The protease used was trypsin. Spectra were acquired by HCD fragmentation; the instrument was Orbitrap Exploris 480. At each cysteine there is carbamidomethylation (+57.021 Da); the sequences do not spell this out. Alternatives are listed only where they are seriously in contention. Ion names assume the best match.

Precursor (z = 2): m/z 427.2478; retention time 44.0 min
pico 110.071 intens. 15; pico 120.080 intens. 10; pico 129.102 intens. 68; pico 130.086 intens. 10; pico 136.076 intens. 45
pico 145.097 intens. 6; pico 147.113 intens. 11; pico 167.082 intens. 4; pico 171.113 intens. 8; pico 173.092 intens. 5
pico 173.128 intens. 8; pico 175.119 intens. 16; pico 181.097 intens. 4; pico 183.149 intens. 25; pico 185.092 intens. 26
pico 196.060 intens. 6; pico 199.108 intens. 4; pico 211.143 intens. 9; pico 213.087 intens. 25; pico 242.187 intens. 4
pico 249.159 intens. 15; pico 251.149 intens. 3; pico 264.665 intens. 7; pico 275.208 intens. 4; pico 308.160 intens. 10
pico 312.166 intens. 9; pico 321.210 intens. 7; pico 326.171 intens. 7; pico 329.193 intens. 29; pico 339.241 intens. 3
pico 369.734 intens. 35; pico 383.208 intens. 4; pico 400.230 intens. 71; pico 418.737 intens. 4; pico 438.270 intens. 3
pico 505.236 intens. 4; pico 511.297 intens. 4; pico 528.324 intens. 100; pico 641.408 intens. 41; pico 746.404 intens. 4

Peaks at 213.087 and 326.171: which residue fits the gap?
For a gap of 113.084, the match is leucine or isoleucine (L/I), with residue mass 113.084.

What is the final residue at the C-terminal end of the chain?
R = arginine.

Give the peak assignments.
175.12 y1+, 329.19 y3+, 400.23 y4+, 528.32 y5+, 264.67 y5++, 641.41 y6+, 321.21 y6++, 369.73 y7++, 213.09 b2+, 326.17 b3+, 312.17 y3-NH3+, 383.21 y4-NH3+, 511.30 y5-NH3+, 308.16 b3-H2O+, 185.09 a2+, 418.74 parent-NH3++, 183.15 internal PL-CO, 211.14 internal PL, 242.19 internal LK, 339.24 internal PLK

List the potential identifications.
DPLKAPGR [99%]

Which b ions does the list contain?
b2 and b3.

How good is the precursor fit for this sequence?
The error is -0.8 ppm, given a calculated m/z of 427.2482.

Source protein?
Aladin (Aaas, P58742), residues 53 to 60.

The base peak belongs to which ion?
Assignment for m/z 528.324: y5+, i.e. the last 5 residues (KAPGR), charge 1+.